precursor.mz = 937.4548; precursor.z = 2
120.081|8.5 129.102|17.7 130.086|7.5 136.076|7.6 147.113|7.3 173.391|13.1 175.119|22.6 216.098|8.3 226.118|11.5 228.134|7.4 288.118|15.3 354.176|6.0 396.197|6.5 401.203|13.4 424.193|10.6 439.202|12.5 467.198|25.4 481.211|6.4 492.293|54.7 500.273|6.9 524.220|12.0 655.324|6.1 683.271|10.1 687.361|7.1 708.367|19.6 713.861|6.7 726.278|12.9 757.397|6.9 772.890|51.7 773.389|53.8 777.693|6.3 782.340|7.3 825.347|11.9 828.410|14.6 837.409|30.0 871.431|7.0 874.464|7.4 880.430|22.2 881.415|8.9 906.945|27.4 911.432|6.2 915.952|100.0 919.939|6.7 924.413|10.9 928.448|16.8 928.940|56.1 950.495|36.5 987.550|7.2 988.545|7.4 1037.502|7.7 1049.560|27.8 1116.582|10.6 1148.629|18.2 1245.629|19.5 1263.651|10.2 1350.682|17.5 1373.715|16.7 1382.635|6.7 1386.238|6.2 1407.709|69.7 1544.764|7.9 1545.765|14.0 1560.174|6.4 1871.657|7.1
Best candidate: (carb)-ASQHGSDVVIETDFGLR
Assignment confidence: 80%
Precursor neutral mass: 1872.895 Da
Matched peaks: 175.119 -> y1 | 492.293 -> y4 | 708.367 -> y6 | 837.409 -> y7 | 950.495 -> y8 | 1049.560 -> y9 | 1148.629 -> y10 | 1263.651 -> y11 | 1350.682 -> y12 | 1407.709 -> y13 | 1544.764 -> y14 | 772.890 -> y14²⁺ | 880.430 -> y16²⁺ | 467.198 -> b4 | 524.220 -> b5 | 726.278 -> b7 | 825.347 -> b8 | 924.413 -> b9 | 1037.502 -> b10 | 1245.629 -> y11-H2O | 828.410 -> y15-NH3²⁺ | 871.431 -> y16-H2O²⁺ | 439.202 -> a4 | 928.448 -> precursor-H2O²⁺ | 928.940 -> precursor-NH3²⁺ | 216.098 -> int. SQ | 401.203 -> int. SDVV | 120.081 -> Imm-F | 773.389 -> y14²⁺+i | 1545.765 -> y14+i

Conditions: Sample details: organism: human gut microbiota; material: fecal microbes (stool). Proteins were cut into peptides with trypsin. Run on Orbitrap Fusion, fragmented with HCD.